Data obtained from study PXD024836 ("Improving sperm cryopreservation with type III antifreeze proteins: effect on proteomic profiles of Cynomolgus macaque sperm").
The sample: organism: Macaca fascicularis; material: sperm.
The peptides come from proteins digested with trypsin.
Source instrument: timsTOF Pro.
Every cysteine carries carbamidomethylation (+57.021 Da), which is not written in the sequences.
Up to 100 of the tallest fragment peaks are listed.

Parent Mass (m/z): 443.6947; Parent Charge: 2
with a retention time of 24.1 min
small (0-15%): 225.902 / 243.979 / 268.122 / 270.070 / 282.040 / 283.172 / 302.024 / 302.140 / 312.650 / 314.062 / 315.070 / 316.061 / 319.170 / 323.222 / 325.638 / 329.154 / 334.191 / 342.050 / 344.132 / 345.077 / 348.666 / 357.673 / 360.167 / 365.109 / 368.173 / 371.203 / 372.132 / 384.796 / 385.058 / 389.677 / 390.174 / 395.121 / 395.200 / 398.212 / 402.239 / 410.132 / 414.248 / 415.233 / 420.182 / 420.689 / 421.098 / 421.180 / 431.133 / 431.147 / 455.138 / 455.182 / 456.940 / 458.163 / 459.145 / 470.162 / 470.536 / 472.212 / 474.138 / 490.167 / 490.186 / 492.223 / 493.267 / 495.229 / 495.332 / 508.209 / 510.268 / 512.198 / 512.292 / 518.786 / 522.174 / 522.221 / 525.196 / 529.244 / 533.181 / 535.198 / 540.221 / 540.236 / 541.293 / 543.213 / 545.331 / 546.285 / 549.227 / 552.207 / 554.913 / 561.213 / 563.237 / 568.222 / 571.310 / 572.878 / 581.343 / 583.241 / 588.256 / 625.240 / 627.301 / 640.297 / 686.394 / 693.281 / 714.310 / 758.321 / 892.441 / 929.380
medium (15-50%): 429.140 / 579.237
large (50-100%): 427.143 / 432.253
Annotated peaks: 319.170 (y3 +GSR); 432.253 (y4 +L); 455.138 (b3 +YCM); 568.222 (b4 +L); 625.240 (b5 +G); 302.140 (y3-NH3); 427.143 (a3)
Putative IDs:
  YCMLGSR: possible
Measured neutral mass: 885.375 Da